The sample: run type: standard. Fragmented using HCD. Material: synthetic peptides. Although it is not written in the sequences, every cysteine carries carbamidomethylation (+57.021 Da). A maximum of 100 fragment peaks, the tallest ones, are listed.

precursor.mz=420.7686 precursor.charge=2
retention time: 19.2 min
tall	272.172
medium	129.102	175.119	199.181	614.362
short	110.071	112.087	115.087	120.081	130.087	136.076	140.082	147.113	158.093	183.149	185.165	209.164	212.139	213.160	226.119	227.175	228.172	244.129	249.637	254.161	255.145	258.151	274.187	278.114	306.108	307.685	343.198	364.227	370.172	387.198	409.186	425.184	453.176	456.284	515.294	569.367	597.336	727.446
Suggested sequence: ILVKDPR
Assignment confidence: almost certain, 99%
Competing matches: n/a
Molecular formula: C38H69N11O10; Precursor error: -0.3 ppm; Explained intensity: 79%; Residues the ladder does not order: none
What each peak is: immonium R-NH3 at 112.087, y1-NH3 at 158.093, y1 at 175.119, LV-CO internal at 185.165, a2 at 199.181, b2-H2O at 209.164, LV internal at 213.160, b2 at 227.175, VK internal at 228.172, KD internal at 244.129, y4-NH3^2+ at 249.637, y2-H2O at 254.161, y2-NH3 at 255.145, y4^2+ at 258.151, y2 at 272.172, y5^2+ at 307.685, VKD internal at 343.198, y6^2+ at 364.227, y3-NH3 at 370.172, y3 at 387.198, LVKD internal at 456.284, y4 at 515.294, b5 at 569.367, y5-NH3 at 597.336, y5 at 614.362, y6 at 727.446